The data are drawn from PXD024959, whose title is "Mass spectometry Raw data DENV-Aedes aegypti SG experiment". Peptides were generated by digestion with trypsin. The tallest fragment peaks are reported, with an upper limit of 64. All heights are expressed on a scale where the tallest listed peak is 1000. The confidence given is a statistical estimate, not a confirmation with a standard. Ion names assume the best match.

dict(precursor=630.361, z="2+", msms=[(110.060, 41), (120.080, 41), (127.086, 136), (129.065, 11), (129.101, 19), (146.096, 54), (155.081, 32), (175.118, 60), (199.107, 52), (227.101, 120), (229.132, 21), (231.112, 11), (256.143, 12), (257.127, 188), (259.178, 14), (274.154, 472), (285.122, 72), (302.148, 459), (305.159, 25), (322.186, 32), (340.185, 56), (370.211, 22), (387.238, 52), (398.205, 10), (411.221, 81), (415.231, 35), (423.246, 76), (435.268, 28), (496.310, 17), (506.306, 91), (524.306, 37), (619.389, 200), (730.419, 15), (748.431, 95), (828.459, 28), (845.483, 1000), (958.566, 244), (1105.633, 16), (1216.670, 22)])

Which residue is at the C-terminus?
Arginine (R).

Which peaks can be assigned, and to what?
175.12: y1 +R, 322.19: y2 +F, 435.27: y3 +I, 506.31: y4 +A, 619.39: y5 +I, 748.43: y6 +E, 845.48: y7 +P, 423.25: y7++, 958.57: y8 +L, 1105.63: y9 +F, 155.08: b1 +(+26.02)-Q, 302.15: b2 +F, 415.23: b3 +L, 305.16: y2-NH3, 730.42: y6-H2O, 828.46: y7-NH3, 285.12: b2-NH3, 398.21: b3-NH3, 127.09: a1, 274.15: a2, 387.24: a3, 199.11: PE-CO internal, 227.10: PE internal, 340.19: LPE internal, 411.22: PEIA internal, 524.31: PEIAI internal, 120.08: F immonium

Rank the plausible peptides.
(+26.02)-QFLPEIAIFR - probable, 85%

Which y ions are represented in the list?
y1, y2, y3, y4, y5, y6, y7, y8 and y9.